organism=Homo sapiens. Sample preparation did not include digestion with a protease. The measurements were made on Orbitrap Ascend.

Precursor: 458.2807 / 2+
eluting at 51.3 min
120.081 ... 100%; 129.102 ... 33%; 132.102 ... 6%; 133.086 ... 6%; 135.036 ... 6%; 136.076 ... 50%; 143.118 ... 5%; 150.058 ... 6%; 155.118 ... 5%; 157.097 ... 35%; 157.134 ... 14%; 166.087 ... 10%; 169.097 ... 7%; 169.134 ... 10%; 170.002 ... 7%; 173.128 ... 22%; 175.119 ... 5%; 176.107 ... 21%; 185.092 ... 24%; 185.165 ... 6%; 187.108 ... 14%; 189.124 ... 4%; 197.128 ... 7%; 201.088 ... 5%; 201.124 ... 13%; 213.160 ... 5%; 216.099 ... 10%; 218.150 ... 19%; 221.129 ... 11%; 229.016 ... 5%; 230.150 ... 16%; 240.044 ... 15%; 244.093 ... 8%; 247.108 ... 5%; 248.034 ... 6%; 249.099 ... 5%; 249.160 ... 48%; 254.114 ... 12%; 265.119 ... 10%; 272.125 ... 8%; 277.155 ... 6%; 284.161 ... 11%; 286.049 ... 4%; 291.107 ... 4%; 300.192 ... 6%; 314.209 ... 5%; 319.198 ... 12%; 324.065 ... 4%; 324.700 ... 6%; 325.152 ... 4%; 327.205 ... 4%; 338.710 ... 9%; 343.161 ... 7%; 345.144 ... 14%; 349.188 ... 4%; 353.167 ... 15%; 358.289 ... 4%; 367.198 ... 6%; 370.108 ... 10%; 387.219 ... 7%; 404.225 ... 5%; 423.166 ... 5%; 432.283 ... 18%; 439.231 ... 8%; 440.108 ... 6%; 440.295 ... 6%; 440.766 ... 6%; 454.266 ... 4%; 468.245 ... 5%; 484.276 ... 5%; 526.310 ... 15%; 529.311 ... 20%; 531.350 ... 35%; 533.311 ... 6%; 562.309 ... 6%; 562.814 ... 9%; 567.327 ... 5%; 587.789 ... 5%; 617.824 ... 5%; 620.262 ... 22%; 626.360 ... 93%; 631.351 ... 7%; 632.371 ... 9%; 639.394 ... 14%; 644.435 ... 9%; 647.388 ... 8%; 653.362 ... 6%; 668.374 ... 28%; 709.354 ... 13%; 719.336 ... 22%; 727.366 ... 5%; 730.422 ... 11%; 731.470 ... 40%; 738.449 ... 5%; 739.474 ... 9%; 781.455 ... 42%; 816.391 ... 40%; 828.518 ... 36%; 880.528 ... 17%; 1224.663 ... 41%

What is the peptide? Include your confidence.
SPSIVLTKA (confidence 99%)

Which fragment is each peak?
157.10 (a2); 185.09 (b2); 201.12 (y2-NH3); 218.15 (y2); 254.11 (b3-H2O); 272.13 (b3); 314.21 (y6-NH3(2+)); 319.20 (y3); 367.20 (b4-H2O); 432.28 (y4); 484.28 (b5); 531.35 (y5); 644.44 (y6); 731.47 (y7); 828.52 (y8)

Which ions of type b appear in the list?
b2, b3 and b5.

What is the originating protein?
Phosphatidylinositol 3,4,5-trisphosphate 5-phosphatase 1 (INPP5D, Q92835), residues 1057 to 1065.

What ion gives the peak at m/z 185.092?
Peak m/z 185.092 -> b2: the first 2 residues (SP), charge 1+.